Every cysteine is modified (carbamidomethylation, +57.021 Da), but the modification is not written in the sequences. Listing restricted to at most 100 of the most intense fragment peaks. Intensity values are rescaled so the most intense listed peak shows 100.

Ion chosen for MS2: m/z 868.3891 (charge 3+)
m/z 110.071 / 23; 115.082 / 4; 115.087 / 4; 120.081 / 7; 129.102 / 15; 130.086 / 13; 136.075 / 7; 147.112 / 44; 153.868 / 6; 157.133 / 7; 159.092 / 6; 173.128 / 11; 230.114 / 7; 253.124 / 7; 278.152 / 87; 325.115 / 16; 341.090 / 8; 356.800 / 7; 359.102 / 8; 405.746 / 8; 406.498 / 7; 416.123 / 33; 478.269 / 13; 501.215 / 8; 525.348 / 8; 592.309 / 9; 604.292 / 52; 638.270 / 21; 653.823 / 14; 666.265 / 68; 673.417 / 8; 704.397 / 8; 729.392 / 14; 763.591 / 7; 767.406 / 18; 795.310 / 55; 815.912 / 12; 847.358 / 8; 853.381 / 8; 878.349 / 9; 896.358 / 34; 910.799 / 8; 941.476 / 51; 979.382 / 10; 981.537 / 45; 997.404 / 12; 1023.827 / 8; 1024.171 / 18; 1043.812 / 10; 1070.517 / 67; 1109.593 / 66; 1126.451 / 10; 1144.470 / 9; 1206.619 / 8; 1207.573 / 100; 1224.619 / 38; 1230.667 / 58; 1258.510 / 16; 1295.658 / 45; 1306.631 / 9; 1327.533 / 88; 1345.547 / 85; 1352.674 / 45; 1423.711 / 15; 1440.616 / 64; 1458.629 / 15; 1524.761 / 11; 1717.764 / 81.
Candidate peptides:
1) QPCFLGM(ox)ESCGIHETTFNSIMK: 90%
Calculated monoisotopic mass: 2602.1324 Da
Cleavage: one end was not made by the enzyme
Order not shown by the fragments: Q1-I12, T15-F17, S19-I20
Ions assigned: 110.071 -> H immonium, 120.081 -> F immonium, 129.102 -> y(1)-H2O, 130.086 -> y(1)-NH3, 147.112 -> y(1), 278.152 -> y(2), 478.269 -> y(4), 592.309 -> y(5), 604.292 -> y(10)++, 941.476 -> y(8), 997.404 -> b(17)-H2O++, 1070.517 -> y(9), 1207.573 -> y(10)

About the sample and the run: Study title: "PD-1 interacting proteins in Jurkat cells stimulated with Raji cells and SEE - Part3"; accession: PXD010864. The sample comes from Homo sapiens. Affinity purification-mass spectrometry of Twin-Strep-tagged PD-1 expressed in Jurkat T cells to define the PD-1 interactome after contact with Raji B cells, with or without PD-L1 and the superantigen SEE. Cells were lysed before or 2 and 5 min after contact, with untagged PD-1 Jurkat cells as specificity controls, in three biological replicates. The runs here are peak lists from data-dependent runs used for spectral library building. Experimental condition: strain: Jurkat T cells with Raji B cells; material: cell lysate; extract: Strep-Tactin affinity purification of PD-1 complexes. enzyme=trypsin. MS/MS acquired on Orbitrap Fusion Lumos. These are deconvoluted peaks, so an ion of higher charge, the precursor included, can appear at its 1+ m/z.